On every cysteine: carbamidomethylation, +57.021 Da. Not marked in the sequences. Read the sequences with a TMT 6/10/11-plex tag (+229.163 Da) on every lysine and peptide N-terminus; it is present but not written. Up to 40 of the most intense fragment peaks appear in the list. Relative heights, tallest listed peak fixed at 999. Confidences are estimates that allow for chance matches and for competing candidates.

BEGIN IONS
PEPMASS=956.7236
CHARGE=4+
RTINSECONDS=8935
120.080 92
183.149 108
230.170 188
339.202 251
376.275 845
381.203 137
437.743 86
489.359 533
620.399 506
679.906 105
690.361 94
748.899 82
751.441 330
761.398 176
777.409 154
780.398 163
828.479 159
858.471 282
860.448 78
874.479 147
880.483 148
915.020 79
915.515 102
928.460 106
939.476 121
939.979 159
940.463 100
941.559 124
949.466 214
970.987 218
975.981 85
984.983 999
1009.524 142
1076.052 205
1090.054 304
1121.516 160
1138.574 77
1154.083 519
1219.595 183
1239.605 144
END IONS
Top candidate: SSQSAALLGVTDHGPSCAPLQMFTEEEMMIK [99%]
Modifications: only the fixed ones; Precursor error: -1.4 ppm; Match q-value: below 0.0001; Taxon: Felis catus
Fragment annotation:
ion	m/z
imm F	120.08
whole tag	230.17
PLQ internal	339.20
y1	376.28
y2	489.36
y3	620.40
b5	690.36
b13²⁺	748.90
y4	751.44
b6	761.40
b14²⁺	777.41
b16-H2O²⁺	860.45
b7	874.48
y5	880.48
y13²⁺	928.46
b17-H2O²⁺	940.46
b17²⁺	949.47
b18-H2O²⁺	975.98
b18²⁺	984.98
y6	1009.52
b20²⁺	1090.05
y7	1138.57
b21²⁺	1154.08
b22²⁺	1219.60
y8	1239.61

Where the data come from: Sample origin: Felis catus. Sample conditions: material: kidney cortex. The digestion used trypsin. MS used: Orbitrap Fusion Lumos.